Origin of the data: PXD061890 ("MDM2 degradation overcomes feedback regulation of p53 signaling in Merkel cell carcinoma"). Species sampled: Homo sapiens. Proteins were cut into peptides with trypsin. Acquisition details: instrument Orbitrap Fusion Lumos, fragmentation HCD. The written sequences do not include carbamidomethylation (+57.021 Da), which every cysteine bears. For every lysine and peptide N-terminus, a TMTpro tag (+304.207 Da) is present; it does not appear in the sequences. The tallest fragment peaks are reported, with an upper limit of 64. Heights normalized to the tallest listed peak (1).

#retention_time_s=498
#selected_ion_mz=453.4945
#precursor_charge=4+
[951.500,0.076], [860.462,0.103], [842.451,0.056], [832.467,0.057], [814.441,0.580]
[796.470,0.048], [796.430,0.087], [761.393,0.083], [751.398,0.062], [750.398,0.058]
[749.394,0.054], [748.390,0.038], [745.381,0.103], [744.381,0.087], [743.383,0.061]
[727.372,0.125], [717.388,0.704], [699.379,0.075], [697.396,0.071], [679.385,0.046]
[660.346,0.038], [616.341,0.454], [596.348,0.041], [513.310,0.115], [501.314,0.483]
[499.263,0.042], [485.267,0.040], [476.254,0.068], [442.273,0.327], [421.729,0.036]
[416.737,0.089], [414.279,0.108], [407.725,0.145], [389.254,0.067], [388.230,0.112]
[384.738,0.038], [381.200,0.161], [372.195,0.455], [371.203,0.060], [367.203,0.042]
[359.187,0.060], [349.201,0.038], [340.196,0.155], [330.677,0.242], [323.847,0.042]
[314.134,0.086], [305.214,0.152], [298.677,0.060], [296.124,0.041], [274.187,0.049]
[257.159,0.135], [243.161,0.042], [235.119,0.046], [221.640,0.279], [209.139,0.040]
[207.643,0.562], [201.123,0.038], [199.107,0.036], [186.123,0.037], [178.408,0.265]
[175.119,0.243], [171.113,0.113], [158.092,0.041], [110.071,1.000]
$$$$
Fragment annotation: y1 +R (175.119), y2 +V (274.187), y3 +N (388.230), y4 +L (501.314), y5 +D (616.341), y6 +T (717.388), y7 +P (814.441), y7++ (407.725), y8 +H (951.500), y8++ (476.254), b1 +H (442.273), b1++ (221.640), b2 +A (513.310), b2++ (257.159), b3 +M(ox) (660.346), b3++ (330.677), b4 +T (761.393), b4++ (381.200), b5 +V (860.462), b6++ +H (499.263), y1-NH3 (158.092), y3-NH3 (371.203), y6-H2O (699.379), y7-H2O (796.430), b3-CH4SO (596.348), b4-CH4SO (697.396), b4-H2O (743.383), b4-H2O++ (372.195), b5-H2O (842.451), b5-H2O++ (421.729), a1 (414.279), a5 (832.467), internal PT-CO (171.113), internal PT (199.107), internal TV (201.123), internal HP (235.119), internal PTD-H2O (296.124), internal PTD (314.134), immonium H (110.071), intact tag (305.214)
Best match: HAM(ox)TVHPTDLNVR
Confidence: high, 99%
Competing matches: nothing close
Modifications: oxidation on M3
Formula: C71[13C]7H128N22[15N]2O23S
Intensity explained: 76%
Cleavages seen: 12 of 12
Protein's organism: Homo sapiens
Measured neutral mass: 1809.949 Da
Order not fixed by the main ion series: none